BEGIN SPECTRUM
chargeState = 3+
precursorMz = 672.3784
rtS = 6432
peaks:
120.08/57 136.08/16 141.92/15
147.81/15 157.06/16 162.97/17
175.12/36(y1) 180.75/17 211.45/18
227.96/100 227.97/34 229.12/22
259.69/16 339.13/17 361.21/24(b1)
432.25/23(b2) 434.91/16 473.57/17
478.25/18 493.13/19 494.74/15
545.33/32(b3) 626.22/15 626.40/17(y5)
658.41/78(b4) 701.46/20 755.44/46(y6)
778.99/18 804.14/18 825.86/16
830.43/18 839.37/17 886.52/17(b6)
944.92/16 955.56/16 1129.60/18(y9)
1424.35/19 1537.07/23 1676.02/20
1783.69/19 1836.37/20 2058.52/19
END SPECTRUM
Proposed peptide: (+229.16)-MALILDC(+57.02)TLEQLPLR, 0.99
Theoretical neutral mass: 2014.1158 Da; Mass error: -1.2 ppm; Bonds covered: 8 of 14; Source protein: STING ER exit protein (Steep1, Q9V412); Location: 36-50; Taxon: Drosophila melanogaster; Observed mass: 2014.113 Da

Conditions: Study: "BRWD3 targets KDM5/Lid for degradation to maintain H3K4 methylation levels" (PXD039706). The sample material stems from Drosophila melanogaster. The digesting enzyme was trypsin. Spectra were acquired by HCD fragmentation; the instrument was Orbitrap Fusion.